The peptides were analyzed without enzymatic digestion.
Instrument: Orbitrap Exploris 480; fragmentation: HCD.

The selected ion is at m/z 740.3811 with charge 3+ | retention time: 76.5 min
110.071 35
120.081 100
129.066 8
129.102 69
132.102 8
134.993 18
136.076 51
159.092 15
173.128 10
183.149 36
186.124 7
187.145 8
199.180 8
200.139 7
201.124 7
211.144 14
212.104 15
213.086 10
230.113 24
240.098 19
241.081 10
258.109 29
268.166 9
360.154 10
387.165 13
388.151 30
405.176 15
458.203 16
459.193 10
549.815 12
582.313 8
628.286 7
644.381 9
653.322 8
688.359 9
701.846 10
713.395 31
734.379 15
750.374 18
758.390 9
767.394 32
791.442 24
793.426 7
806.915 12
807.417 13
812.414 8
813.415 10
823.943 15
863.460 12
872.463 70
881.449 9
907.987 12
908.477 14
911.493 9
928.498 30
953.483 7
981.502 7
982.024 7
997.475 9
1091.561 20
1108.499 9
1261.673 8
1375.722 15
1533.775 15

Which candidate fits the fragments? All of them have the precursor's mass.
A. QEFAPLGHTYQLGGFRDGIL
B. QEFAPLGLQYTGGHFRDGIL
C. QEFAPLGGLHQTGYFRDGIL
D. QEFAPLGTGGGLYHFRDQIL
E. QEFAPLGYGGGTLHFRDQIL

(D)

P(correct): 99%
Ions assigned:
* 110.071 = immonium H
* 120.081 = immonium F
* 132.102 = y1
* 136.076 = immonium Y
* 183.149 = internal PL-CO
* 211.144 = internal PL
* 230.113 = a2
* 240.098 = b2-H2O
* 241.081 = b2-NH3
* 258.109 = b2
* 268.166 = internal PLG
* 387.165 = b3-H2O
* 388.151 = b3-NH3
* 405.176 = b3
* 458.203 = b4-H2O
* 459.193 = b4-NH3
* 644.381 = y5
* 688.359 = y12^2+
* 734.379 = p-H2O^3+
* 758.390 = y14-H2O^2+
* 767.394 = y14^2+
* 791.442 = y6
* 823.943 = y15^2+
* 863.460 = y16-H2O^2+
* 872.463 = y16^2+
* 907.987 = y17^2+
* 928.498 = y7
* 981.502 = y18^2+
* 997.475 = b11-H2O
* 1091.561 = y8
* 1261.673 = y10
* 1375.722 = y12
* 1533.775 = y14